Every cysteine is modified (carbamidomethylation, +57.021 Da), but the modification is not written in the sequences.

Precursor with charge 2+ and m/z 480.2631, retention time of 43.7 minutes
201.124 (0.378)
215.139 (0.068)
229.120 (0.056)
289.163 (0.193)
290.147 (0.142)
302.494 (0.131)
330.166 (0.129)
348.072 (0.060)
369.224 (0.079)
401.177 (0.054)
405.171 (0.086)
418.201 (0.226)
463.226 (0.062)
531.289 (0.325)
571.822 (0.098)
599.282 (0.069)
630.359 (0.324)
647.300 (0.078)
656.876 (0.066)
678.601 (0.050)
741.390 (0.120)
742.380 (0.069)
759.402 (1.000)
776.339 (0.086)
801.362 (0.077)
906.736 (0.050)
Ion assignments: [(759.402, "y6"), (201.124, "b2"), (531.289, "y4"), (630.359, "y5"), (418.201, "y3"), (289.163, "y2"), (330.166, "b3"), (741.390, "y6-18"), (742.380, "y6-17"), (229.120, "internal EV"), (401.177, "y3-17")]
Plausible peptides: {"SIEVIENR": "near certain"}
Mods: none
Monoisotopic mass: 958.5084 Da
Explained intensity: 70%
Bond coverage: 5 of 7
Source protein: Nuclear autoantigenic sperm protein (NASP, P49321)
Residues: 610-617
Protein's organism: Homo sapiens

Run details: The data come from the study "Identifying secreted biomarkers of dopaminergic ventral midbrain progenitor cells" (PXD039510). This sample is of Homo sapiens origin. Sample details: method: label-free LC-MS/MS, Q Exactive HF-X. Protease used: trypsin. The technique used to fragment the peptides was HCD.